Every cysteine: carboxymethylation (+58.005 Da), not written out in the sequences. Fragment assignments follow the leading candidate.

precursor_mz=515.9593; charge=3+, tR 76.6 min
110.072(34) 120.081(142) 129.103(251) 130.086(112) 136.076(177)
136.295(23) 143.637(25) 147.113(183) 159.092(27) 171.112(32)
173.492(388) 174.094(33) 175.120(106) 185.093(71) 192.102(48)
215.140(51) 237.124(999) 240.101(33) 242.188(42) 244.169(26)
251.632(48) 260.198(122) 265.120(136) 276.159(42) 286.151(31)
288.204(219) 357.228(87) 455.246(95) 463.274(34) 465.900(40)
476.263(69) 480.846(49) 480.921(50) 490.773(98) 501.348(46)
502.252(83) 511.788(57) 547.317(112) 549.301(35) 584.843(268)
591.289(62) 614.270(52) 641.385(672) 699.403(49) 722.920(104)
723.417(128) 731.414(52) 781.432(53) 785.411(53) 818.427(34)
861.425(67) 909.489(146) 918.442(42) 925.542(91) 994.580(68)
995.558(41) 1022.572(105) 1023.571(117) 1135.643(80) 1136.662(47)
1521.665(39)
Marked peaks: 147.113 is y1 | 260.198 is y2 | 501.348 is y4 | 925.542 is y8 | 463.274 is y8 2+ | 584.843 is y10 2+ | 641.385 is y11 2+ | 722.920 is y12 2+ | 265.120 is b2 | 129.103 is y1-H2O | 130.086 is y1-NH3 | 242.188 is y2-H2O | 237.124 is a2 | 357.228 is LSR internal | 136.076 is imm(Y) | 723.417 is y12 2+ isotope
Match: TYLSRPPTEQLLK (very strong)
Chemical formula: C70H116N18O21
Mass error: -0.1 ppm
Cleavages seen: 7 of 12
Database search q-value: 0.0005
Protein match: Misshapen-like kinase 1 (MINK1, Q8N4C8)
Organism: Homo sapiens

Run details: Source species: Homo sapiens. The peptides come from proteins digested with trypsin. Source instrument: Orbitrap Fusion.